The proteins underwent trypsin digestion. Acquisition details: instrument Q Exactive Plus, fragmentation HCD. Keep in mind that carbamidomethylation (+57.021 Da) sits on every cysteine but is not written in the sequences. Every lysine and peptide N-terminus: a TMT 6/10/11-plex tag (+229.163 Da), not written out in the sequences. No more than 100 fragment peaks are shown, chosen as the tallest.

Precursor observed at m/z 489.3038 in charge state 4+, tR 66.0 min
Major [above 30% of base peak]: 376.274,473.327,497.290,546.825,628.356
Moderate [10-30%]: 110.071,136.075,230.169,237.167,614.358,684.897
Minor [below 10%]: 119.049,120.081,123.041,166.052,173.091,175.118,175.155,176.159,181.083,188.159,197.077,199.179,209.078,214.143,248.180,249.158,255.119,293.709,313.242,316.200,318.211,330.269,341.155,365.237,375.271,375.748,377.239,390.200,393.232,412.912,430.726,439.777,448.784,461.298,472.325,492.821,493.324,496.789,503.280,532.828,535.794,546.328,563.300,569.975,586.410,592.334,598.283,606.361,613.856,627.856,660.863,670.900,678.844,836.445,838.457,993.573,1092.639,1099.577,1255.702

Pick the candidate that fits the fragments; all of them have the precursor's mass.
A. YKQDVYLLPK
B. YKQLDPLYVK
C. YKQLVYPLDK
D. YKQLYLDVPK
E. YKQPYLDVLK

Choice A (YKQDVYLLPK).

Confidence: 99%
Assigned peaks:
* 376.274 = y1
* 473.327 = y2
* 237.167 = y2^2
* 586.410 = y3
* 293.709 = y3^2
* 393.232 = b1
* 375.748 = b2^2
* 439.777 = b3^2
* 993.573 = b4
* 497.290 = b4^2
* 1092.639 = b5
* 546.825 = b5^2
* 1255.702 = b6
* 628.356 = b6^2
* 684.897 = b7^2
* 365.237 = a1
* 136.075 = imm. Y
* 230.169 = cleaved tag